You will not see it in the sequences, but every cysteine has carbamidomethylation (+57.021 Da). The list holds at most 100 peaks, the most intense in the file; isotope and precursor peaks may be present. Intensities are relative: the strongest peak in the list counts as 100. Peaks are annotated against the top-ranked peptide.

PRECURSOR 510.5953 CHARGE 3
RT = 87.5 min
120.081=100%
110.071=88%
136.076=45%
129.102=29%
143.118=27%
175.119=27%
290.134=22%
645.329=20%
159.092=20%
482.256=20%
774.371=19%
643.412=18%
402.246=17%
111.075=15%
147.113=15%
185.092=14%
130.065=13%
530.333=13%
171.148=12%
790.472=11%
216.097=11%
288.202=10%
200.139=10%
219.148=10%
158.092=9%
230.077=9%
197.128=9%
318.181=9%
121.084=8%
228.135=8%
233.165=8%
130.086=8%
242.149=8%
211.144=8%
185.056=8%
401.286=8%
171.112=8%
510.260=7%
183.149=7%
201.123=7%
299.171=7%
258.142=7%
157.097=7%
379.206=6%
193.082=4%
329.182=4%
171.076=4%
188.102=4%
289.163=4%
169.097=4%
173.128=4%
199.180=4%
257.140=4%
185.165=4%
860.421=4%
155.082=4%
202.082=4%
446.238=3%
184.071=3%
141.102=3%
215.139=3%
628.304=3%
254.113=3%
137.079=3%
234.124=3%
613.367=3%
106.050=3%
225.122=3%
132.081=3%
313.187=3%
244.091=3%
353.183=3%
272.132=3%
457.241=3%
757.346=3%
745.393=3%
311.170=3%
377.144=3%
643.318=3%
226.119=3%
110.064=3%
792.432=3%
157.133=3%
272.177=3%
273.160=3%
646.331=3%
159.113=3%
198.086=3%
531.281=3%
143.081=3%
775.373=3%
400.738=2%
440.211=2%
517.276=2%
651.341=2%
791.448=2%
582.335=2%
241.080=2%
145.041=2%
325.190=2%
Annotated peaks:
ion	m/z
y1 +R	175.119
y2 +N	289.163
y3 +L	402.246
y4 +E	531.281
y5 +N	645.329
y6 +E	774.371
b2 +NT	216.097
b3 +I	329.182
b4 +Q	457.241
b5 +W	643.318
y1-NH3	158.092
y2-NH3	272.132
y4-H2O++	257.140
y5-NH3	628.304
y6-NH3	757.346
b2-H2O	198.086
b3-H2O	311.170
b4-NH3	440.211
a2	188.102
W immonium	159.092
y5 isotope	646.331
y6 isotope	775.373
Shortlist:
- NTIQWLENELNR, 99%
Modified residues: none; Theoretical neutral mass: 1528.7634 Da; Explained intensity: 19%; Backbone bonds with an ion: 10 of 11; Taxon: Homo sapiens; Order not fixed by the main ion series: N1-T2

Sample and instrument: The sample was taken from Homo sapiens. Experimental condition: strain: UM-UC-3; material: cultured cells; genotype: empty vector control; health: urothelial carcinoma; medium: DMEM GlutaMAX with 10% fetal calf serum. The proteins had been digested by trypsin. Instrument used: Q Exactive. Fragmentation used: HCD.